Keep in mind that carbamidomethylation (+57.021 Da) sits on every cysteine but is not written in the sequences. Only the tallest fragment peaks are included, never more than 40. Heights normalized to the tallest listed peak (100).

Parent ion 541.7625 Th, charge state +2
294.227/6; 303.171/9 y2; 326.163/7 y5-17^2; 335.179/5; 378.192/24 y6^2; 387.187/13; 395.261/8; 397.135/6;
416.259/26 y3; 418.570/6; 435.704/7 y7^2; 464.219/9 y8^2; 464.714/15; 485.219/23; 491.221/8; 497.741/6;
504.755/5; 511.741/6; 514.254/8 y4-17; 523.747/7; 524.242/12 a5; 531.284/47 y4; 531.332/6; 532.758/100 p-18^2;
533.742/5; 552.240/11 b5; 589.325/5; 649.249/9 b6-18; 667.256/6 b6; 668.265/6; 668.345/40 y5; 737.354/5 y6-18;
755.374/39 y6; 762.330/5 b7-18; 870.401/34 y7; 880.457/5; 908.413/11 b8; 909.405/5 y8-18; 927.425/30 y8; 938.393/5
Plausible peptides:
1. [+42.0106]-LGDSHDLQR 85%
2. other 15%
Mods: acetylation on the N-terminus
Precursor error: -4.4 ppm
Intensity explained: 75%
Cleavages seen: 8 of 8
Protein: Spectrin alpha chain, non-erythrocytic 1 (SPTAN1, Q13813)
Protein positions: 1335-1343
Organism: Homo sapiens
Measured neutral mass: 1081.510 Da
Order not fixed by the main ion series: none

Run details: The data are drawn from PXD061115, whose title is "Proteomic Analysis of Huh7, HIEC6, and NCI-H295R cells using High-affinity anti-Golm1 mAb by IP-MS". The origin of the sample is Homo sapiens. Sample details: strain: HIEC-6; treatment: anti-Golm1 (GP73) antibody pull-down; extract: immunoprecipitation. The proteins had been digested by trypsin. MS instrument: Bruker Daltonics timsTOF series.